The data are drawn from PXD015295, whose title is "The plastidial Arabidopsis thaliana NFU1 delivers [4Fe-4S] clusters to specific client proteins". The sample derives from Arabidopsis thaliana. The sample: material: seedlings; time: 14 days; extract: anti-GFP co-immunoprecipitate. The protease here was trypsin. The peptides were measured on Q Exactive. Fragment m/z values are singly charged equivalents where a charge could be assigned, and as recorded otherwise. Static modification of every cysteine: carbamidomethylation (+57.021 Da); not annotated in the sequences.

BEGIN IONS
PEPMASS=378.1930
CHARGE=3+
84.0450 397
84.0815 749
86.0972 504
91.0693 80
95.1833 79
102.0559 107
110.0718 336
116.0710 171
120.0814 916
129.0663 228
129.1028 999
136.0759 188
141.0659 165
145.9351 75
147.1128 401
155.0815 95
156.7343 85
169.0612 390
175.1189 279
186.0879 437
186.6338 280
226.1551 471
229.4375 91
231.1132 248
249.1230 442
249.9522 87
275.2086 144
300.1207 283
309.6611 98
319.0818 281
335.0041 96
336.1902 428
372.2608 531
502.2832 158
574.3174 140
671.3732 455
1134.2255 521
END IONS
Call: GQEFPSDPKK [almost certain]
PTMs: none; Theoretical neutral mass: 1131.5560 Da; Mass error: +1.0 ppm; Matched intensity: 58%; Observed mass: 1131.557 Da; Residues the ladder does not order: G1-Q2, E3-F4, S6-D7
Matched peaks:
  84.0450 Imm-E-H2O
  84.0815 Imm-K-NH3
  102.0559 Imm-E
  120.0814 Imm-F
  129.1028 y1-H2O
  147.1128 y1
  169.0612 b2-NH3
  186.0879 b2
  186.6338 y3 2+
  275.2086 y2
  300.1207 internal PSD
  336.1902 y6 2+
  372.2608 y3
  574.3174 y5
  671.3732 y6